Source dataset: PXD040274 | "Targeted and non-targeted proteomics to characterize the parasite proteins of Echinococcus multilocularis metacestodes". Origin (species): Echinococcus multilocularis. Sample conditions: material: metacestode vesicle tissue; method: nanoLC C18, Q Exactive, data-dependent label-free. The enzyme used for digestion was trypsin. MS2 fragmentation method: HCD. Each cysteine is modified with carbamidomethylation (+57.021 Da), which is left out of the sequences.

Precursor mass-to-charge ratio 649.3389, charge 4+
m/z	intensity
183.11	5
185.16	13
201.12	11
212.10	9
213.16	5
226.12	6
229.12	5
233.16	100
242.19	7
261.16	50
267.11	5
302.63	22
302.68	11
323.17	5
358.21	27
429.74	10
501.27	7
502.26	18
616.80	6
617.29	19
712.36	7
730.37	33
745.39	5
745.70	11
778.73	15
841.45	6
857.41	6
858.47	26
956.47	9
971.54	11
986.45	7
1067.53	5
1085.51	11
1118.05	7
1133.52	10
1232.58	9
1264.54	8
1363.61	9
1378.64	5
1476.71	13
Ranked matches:
1. FLVTDQQRIDEFMIKLDGSPNK (probable, 90%)
Chemical formula: C115H184N30O36S
Error: +2.1 ppm
Share of listed intensity explained: 74%
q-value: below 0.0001
Protein: Enolase (EmuJ_000514200, A0A068Y6F2)
Residues: 82-103
Taxon: Echinococcus multilocularis
Order not fixed by the main ion series: F1-L2, D5-M13, G18-S19, N21-K22
Matched peaks: int(VT-H2O) 183.11; int(LV-CO) 185.16; int(VT) 201.12; int(PN) 212.10; int(LV) 213.16; int(ID) 229.12; a2 233.16; int(IK) 242.19; b2 261.16; y3 358.21; y8++ 429.74; y5 502.26; y6 617.29; y7-H2O 712.36; y7 730.37; y19+++ 745.70; b20+++ 778.73; y8-NH3 841.45; y8 858.47; y9 971.54; y18++ 1067.53; y19++ 1118.05; y13-NH3 1476.71